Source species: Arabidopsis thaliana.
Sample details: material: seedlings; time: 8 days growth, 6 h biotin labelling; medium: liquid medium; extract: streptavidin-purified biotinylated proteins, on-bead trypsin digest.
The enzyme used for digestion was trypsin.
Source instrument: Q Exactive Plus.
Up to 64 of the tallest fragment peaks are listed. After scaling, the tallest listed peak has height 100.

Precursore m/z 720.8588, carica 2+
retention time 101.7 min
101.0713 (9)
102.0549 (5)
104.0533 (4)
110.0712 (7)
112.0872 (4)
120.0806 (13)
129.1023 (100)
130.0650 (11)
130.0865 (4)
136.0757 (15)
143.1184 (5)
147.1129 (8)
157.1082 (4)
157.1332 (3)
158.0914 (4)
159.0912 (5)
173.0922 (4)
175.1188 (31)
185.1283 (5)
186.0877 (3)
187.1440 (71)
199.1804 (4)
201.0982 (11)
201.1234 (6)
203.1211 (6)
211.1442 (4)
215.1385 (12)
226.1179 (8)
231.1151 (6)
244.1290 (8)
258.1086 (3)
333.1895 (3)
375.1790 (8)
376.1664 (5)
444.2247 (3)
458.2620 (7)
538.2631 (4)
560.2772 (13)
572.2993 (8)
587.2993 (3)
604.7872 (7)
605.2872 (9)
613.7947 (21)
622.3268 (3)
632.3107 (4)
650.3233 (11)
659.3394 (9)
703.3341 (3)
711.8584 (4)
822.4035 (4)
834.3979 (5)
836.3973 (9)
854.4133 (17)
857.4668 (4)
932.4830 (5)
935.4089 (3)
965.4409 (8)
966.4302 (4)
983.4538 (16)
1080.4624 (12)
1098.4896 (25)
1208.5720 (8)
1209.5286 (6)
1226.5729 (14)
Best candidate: TIKDEGFGSLW[Dioxidation]R
Match confidence: probable
Elemental formula: C64H97N17O21
Calculated monoisotopic mass: 1439.7045 Da
Precursor mass error: -1.0 ppm
Explained intensity: 55%
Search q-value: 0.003
Residues the ladder does not order: T1-I2, G6-F7, G8-W11
Fragment annotation: 102.0549 is Imm-E, 112.0872 is Imm-R-NH3, 120.0806 is Imm-F, 157.1082 is y_1-H2O, 158.0914 is y_1-NH3, 159.0912 is Imm-W, 175.1188 is y_1, 187.1440 is a_2, 201.1234 is internal SL, 215.1385 is b_2, 244.1290 is internal KD, 375.1790 is y_2-H2O, 376.1664 is y_2-NH3, 458.2620 is b_4, 587.2993 is b_5, 604.7872 is y_10-H2O^2+, 605.2872 is y_10-NH3^2+, 613.7947 is y_10^2+, 632.3107 is y_5-H2O, 650.3233 is y_5, 711.8584 is precursor-H2O^2+, 836.3973 is y_7-H2O, 854.4133 is y_7, 965.4409 is y_8-H2O, 966.4302 is y_8-NH3, 983.4538 is y_8, 1080.4624 is y_9-H2O, 1098.4896 is y_9, 1208.5720 is y_10-H2O, 1226.5729 is y_10